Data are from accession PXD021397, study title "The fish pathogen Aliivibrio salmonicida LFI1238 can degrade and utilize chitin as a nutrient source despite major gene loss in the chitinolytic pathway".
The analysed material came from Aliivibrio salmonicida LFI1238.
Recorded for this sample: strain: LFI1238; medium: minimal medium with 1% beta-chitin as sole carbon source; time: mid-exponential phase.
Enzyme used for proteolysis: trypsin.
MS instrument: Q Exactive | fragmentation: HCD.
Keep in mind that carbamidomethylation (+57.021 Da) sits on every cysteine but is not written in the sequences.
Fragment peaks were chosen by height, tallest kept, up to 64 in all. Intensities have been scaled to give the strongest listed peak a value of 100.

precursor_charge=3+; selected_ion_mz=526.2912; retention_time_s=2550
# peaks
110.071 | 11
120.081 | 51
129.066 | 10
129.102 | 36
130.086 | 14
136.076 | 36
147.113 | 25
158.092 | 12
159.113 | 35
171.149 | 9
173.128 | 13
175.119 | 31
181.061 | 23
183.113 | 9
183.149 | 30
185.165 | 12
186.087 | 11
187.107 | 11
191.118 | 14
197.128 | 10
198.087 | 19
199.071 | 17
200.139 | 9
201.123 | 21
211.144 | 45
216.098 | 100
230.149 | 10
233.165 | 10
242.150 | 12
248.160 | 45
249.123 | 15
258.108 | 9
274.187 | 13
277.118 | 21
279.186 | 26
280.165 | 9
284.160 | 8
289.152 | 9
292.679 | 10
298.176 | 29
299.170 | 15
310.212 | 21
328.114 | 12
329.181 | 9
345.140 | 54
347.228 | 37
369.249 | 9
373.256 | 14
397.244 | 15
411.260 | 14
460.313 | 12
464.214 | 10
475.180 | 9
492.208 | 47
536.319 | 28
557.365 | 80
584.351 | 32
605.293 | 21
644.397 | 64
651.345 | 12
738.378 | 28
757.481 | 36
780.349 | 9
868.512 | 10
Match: SQEFISQLSPLVTK
Reliability: confident, 99%
Modified residues: none | Elemental formula: C71H117N17O23 | Monoisotopic mass: 1575.8508 Da | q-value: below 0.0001 | Protein: Metal-dependent carboxypeptidase (VSAL_I1800, B6ENJ5) | Position in protein: 304-317
Identified fragments:
  120.081 imm. F
  129.102 y(1)-H2O
  130.086 y(1)-NH3
  147.113 y(1)
  173.128 int. IS-CO
  183.113 int. IS-H2O
  183.149 int. PL-CO
  198.087 b(2)-H2O
  199.071 b(2)-NH3
  201.123 int. IS
  211.144 int. PL
  216.098 b(2)
  230.149 y(2)-H2O
  242.150 int. QL
  248.160 y(2)
  249.123 int. EF-CO
  258.108 int. QE
  277.118 int. EF
  279.186 y(5) 2+
  280.165 int. LSP-H2O
  298.176 int. LSP
  310.212 int. PLV
  328.114 b(3)-NH3
  329.181 int. ISQ
  345.140 b(3)
  347.228 y(3)
  397.244 int. SPLV
  411.260 int. LSPL
  460.313 y(4)
  464.214 a(4)
  475.180 b(4)-NH3
  492.208 b(4)
  557.365 y(5)
  605.293 b(5)
  644.397 y(6)
  757.481 y(7)
  868.512 y(8)-NH3